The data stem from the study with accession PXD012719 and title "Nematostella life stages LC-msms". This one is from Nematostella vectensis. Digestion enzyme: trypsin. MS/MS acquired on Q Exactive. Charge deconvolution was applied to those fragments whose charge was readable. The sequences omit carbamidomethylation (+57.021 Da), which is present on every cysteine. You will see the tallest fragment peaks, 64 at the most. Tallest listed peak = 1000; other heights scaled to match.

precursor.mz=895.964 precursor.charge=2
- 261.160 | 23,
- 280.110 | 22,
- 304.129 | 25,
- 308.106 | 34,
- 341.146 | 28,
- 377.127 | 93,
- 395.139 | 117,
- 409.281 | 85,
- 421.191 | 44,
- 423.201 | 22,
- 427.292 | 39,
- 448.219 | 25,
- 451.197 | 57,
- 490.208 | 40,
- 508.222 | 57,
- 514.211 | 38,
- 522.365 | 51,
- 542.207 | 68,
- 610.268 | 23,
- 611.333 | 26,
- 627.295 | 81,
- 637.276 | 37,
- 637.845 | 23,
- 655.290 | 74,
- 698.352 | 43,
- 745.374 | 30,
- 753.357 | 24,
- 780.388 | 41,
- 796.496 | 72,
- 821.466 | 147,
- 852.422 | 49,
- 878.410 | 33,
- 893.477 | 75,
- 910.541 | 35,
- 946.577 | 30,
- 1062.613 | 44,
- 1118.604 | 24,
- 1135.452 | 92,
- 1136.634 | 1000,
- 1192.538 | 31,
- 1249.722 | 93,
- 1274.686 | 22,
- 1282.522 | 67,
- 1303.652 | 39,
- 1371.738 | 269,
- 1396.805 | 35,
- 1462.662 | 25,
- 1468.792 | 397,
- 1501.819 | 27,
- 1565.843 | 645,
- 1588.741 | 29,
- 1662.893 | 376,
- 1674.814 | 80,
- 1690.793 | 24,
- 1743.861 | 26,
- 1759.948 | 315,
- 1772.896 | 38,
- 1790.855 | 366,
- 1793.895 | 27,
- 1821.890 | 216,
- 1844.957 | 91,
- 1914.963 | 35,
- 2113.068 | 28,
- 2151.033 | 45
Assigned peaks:
mz,ion
796.496,y7
910.541,y8 +N
1136.634,y10 +PE
1249.722,y11 +L
1396.805,y12 +F
395.139,b3 +FSC
542.207,b4 +F
655.290,b5 +L
377.127,b3-18
637.276,b5-18
514.211,a4
627.295,a5
341.146,PEN internal
421.191,CFL internal
508.222,SCFL internal
Likeliest peptide: FSCFLPENPTLQLPK
ID confidence: moderate, 65%